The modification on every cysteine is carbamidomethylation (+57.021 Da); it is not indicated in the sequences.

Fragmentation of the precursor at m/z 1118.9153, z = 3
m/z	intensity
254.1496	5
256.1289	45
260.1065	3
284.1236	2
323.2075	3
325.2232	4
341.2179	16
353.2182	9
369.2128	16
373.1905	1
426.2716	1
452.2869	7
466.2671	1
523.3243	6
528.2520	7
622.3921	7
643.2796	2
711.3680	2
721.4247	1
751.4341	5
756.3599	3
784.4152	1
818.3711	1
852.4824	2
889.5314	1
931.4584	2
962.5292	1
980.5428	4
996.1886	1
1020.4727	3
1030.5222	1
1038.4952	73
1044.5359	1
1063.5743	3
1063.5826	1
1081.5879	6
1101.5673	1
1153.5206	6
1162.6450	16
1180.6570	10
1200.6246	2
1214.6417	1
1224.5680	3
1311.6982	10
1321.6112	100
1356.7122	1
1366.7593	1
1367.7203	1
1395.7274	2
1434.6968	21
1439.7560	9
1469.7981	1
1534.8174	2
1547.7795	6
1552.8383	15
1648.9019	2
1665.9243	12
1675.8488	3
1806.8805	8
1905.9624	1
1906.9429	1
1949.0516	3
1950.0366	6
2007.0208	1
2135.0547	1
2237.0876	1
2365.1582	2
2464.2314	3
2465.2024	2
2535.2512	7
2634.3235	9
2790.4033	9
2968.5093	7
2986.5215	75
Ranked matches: {"(fo)-LGGIPVGVVAVETQTVMQIIPADPGQLDSHER": 0.85}
Molecular formula: C146H240N40O48S
Share of listed intensity explained: 75%
Bonds covered: 21 of 31
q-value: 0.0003
Precursor neutral mass: 3353.724 Da
Order not shown by the fragments: L1-G3, G7-V8, E12-T13, Q14-T15, P24-Q26, S29-R32
Fragment assignments: y4 at 528.2520, y5 at 643.2796, y6 at 756.3599, y9 at 1038.4952, y10 at 1153.5206, y11 at 1224.5680, y12 at 1321.6112, y13 at 1434.6968, y14 at 1547.7795, y15 at 1675.8488, y16 at 1806.8805, y17 at 1905.9624, y19 at 2135.0547, y21 at 2365.1582, y22 at 2464.2314, y23 at 2535.2512, y24 at 2634.3235, y26 at 2790.4033, y28 at 2986.5215, b3 at 256.1289, b4 at 369.2128, b5 at 466.2671, b8 at 721.4247, y28-H2O at 2968.5093, a4 at 341.2179, int(PVG) at 254.1496, int(MQ) at 260.1065, int(PAD) at 284.1236, int(PVGV) at 353.2182, int(MQI) at 373.1905, int(QIIP) at 452.2869, int(PVGVVA) at 523.3243

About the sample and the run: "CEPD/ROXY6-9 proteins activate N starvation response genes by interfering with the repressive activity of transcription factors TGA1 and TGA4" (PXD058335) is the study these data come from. Origin (species): Arabidopsis thaliana. The sample: strain: Col-0; material: root; treatment: biotin 150 µM, 1 h; extract: streptavidin pull-down of biotinylated proteins. The protease here was trypsin. Run on Q Exactive HF. Fragment m/z values are singly charged equivalents where a charge could be assigned, and as recorded otherwise.